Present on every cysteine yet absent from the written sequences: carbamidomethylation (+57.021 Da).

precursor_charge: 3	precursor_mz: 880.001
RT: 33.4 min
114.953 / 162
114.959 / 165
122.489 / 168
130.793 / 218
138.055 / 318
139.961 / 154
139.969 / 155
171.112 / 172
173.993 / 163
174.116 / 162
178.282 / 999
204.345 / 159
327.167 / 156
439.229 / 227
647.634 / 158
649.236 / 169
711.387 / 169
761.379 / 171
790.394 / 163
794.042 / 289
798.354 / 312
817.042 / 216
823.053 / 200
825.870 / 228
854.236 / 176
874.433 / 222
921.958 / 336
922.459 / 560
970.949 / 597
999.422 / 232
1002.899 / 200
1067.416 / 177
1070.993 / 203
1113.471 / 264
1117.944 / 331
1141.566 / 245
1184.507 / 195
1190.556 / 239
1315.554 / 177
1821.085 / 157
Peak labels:
mz,ion
798.354,y7+
999.422,y9+ +SN
1113.471,y10+ +N
1184.507,y11+ +A
1315.554,y12+ +M
1002.899,y18++
1067.416,y19++ +E
1117.944,y20++ +T
Best match: GADCTEDVDECAMANSNPCEHAGK (confidence 0.90)
Mods: only the fixed ones
Chemical formula: C100H156N32O44S4
Calculated mass: 2636.9836 Da
Intensity explained: 19%
Precursor neutral mass: 2636.981 Da
Order not shown by the fragments: G1-C4, D7-A12, S16-N17, P18-K24

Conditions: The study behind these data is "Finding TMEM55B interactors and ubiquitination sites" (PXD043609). Sample organism: Homo sapiens. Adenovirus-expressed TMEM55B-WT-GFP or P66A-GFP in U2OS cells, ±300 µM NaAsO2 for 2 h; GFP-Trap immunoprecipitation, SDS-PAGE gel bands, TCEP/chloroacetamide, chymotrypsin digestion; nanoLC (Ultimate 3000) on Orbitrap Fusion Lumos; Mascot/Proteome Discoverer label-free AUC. Sample details: strain: U2OS; material: cells; genotype: overexpression of TMEM55B-GFP; extract: GFP immunoprecipitation, gel bands. The instrument was Orbitrap Fusion Lumos, and the fragmentation method was HCD.